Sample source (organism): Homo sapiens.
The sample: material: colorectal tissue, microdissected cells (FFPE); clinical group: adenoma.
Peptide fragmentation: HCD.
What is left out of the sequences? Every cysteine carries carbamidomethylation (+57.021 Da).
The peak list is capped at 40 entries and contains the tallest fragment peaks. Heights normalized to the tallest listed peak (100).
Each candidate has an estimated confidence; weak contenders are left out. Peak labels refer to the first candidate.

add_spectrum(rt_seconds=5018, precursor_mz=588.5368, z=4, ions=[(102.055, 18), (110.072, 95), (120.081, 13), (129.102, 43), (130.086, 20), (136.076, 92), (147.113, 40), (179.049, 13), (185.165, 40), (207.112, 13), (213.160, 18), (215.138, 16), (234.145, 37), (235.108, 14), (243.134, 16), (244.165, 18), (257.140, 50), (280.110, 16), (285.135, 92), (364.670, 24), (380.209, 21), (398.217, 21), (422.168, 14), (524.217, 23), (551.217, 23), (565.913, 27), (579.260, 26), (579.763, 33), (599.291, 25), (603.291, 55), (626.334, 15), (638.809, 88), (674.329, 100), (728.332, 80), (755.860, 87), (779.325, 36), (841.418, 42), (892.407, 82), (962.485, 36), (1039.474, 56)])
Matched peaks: Imm-E 102.06, y1-H2O 129.10, y1-NH3 130.09, Imm-Y 136.08, y1 147.11, internal YA-CO 207.11, internal EL-CO 215.14, y2 234.15, internal YA 235.11, internal EL 243.13, b6^2+ 364.67, y5 579.26, b5 599.29, y11^2+ 603.29, y12^2+ 638.81, y13^2+ 674.33, b6 728.33, y14^2+ 755.86, b7 841.42
Proposed sequence: QRDAQELYAAGENRLGTDESK (fairly confident, 90%)
Monoisotopic mass: 2350.1149 Da; Error: +1.3 ppm; Matched intensity: 53%; Taxon: Homo sapiens; Precursor neutral mass: 2350.118 Da; Order taken from the database: Q1-Q5, G11-G16, T17-E19